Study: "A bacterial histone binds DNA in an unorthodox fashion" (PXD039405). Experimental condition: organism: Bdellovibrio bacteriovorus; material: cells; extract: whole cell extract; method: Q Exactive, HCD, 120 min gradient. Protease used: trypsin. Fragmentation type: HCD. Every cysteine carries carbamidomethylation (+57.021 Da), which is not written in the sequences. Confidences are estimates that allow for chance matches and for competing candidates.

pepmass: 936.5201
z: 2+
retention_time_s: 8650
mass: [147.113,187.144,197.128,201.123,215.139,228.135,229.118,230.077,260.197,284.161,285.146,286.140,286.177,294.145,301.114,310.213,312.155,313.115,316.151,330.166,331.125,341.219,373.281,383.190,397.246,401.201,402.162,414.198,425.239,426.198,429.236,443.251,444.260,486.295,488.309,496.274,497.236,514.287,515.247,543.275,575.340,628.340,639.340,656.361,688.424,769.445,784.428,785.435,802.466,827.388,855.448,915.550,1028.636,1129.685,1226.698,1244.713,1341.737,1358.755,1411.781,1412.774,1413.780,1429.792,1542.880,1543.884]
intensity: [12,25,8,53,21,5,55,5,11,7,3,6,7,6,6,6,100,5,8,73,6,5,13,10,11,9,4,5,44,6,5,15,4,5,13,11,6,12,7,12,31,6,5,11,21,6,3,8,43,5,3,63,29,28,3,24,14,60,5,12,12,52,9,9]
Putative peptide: DLTLANDTILNLSDLIK (99%)
Chemical formula: C82H142N20O29; Calculated monoisotopic mass: 1871.0252 Da; Share of listed intensity explained: 88%; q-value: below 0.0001; Source protein: Outer membrane protein assembly factor BamD (B9G79_17660, A0A1Z3NCS8); Location: 125-141; Species: Bdellovibrio bacteriovorus; Order not shown by the fragments: D1-L2
Peaks accounted for: 147.11 [y1]; 260.20 [y2]; 373.28 [y3]; 488.31 [y4]; 575.34 [y5]; 688.42 [y6]; 802.47 [y7]; 915.55 [y8]; 1028.64 [y9]; 1129.69 [y10]; 1244.71 [y11]; 1358.76 [y12]; 1429.79 [y13]; 1542.88 [y14]; 229.12 [b2]; 330.17 [b3]; 443.25 [b4]; 514.29 [b5]; 785.44 [y7-NH3]; 1226.70 [y11-H2O]; 1341.74 [y12-NH3]; 1411.78 [y13-H2O]; 1412.77 [y13-NH3]; 312.16 [b3-H2O]; 425.24 [b4-H2O]; 496.27 [b5-H2O]; 201.12 [a2]; 486.30 [a5]; 187.14 [int LT-CO]; 197.13 [int LT-H2O]; 215.14 [int LT]; 228.14 [int LN]; 230.08 [int ND]; 286.18 [int TLA]; 301.11 [int AND]; 313.12 [int NDT-H2O]; 316.15 [int LSD]; 331.13 [int NDT]; 341.22 [int ILN]; 402.16 [int ANDT]; 414.20 [int LAND]; 429.24 [int LSDL]; 1413.78 [y13-NH3 iso1]; 1543.88 [y14 iso1]